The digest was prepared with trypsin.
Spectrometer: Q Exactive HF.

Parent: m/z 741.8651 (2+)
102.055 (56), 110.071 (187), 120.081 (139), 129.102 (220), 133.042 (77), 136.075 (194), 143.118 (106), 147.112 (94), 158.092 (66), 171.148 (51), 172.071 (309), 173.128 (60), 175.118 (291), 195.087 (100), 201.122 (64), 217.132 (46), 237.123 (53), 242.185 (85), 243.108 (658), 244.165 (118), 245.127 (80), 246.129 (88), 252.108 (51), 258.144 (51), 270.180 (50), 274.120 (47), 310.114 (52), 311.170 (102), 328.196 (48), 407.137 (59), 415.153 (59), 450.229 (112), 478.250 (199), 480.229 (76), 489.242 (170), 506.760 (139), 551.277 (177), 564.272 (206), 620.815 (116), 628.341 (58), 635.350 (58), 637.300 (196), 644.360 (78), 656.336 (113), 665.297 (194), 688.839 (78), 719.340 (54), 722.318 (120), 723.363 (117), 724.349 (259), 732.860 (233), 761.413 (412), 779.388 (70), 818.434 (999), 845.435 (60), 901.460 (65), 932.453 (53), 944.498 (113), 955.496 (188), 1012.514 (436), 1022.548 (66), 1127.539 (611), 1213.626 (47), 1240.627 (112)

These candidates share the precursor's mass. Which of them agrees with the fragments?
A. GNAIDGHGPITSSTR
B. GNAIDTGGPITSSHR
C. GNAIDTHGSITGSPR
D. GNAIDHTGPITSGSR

Selected: A, GNAIDGHGPITSSTR.

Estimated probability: 0.99
Peak annotations:
- 110.071: imm. H
- 158.092: y_1-NH3
- 172.071: b_2
- 175.118: y_1
- 195.087: int GH
- 243.108: b_3
- 252.108: int GHG
- 310.114: int DGH
- 450.229: y_4
- 478.250: y_9²⁺
- 506.760: y_10²⁺
- 551.277: y_5
- 564.272: y_11²⁺
- 620.815: y_12²⁺
- 637.300: a_7
- 656.336: y_13²⁺
- 665.297: b_7
- 722.318: b_8
- 732.860: prec-H2O²⁺
- 761.413: y_7
- 818.434: y_8
- 932.453: b_10
- 955.496: y_9
- 1012.514: y_10
- 1127.539: y_11
- 1240.627: y_12